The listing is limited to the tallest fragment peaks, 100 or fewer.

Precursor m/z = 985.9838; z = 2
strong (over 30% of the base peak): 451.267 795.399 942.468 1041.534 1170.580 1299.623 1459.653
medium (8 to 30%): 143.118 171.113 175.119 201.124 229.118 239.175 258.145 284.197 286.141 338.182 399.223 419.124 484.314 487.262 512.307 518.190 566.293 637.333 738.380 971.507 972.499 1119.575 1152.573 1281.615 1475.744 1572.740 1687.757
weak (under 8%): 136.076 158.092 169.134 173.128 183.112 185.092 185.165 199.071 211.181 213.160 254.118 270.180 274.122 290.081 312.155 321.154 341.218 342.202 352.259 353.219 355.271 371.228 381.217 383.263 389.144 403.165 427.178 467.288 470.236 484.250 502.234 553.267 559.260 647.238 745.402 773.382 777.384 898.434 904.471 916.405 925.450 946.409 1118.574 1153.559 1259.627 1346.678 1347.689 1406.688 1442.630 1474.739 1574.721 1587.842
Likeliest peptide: GLLDLC(+57.02)EEVFGTADLYR
Estimated confidence: 99%
Close rivals: none close
PTMs: carbamidomethylation on C6; Error: +3.8 ppm; Matched intensity: 78%; Bonds covered: 15 of 16; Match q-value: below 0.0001; Protein match: DnaJ homolog subfamily C member 9 (DNAJC9, Q8WXX5); Protein positions: 2-18; Precursor neutral mass: 1969.953 Da
Fragment assignments:
m/z 136.076: immonium Y
m/z 143.118: a2
m/z 158.092: y1-NH3
m/z 171.113: b2
m/z 175.119: y1
m/z 201.124: int(LD-CO)
m/z 229.118: int(LD)
m/z 274.122: int(LC(+57.02))
m/z 284.197: b3
m/z 290.081: int(C(+57.02)E)
m/z 321.154: y2-NH3
m/z 338.182: y2
m/z 342.202: int(LLD)
m/z 371.228: a4
m/z 381.217: b4-H2O
m/z 399.223: b4
m/z 403.165: int(LC(+57.02)E)
m/z 419.124: int(C(+57.02)EE)
m/z 451.267: y3
m/z 484.314: a5
m/z 502.234: int(LDLC(+57.02))
m/z 512.307: b5
m/z 518.190: int(DLC(+57.02)E)
m/z 566.293: y4
m/z 637.333: y5
m/z 738.380: y6
m/z 777.384: y7-H2O
m/z 795.399: y7
m/z 925.450: y8-NH3
m/z 942.468: y8
m/z 1041.534: y9
m/z 1152.573: y10-H2O
m/z 1153.559: y10-NH3
m/z 1170.580: y10
m/z 1281.615: y11-H2O
m/z 1299.623: y11
m/z 1442.630: y12-NH3
m/z 1459.653: y12
m/z 1572.740: y13
m/z 1687.757: y14

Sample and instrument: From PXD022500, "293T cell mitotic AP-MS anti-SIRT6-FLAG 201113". The specimen is from Homo sapiens. Recorded for this sample: strain: HEK293T; material: cells; treatment: paclitaxel (mitotic arrest); time: mitosis; medium: DMEM with 10% fetal bovine serum; extract: anti-FLAG immunoprecipitation, in-gel digest. Proteins were digested with trypsin. These are HCD spectra acquired on Q Exactive HF.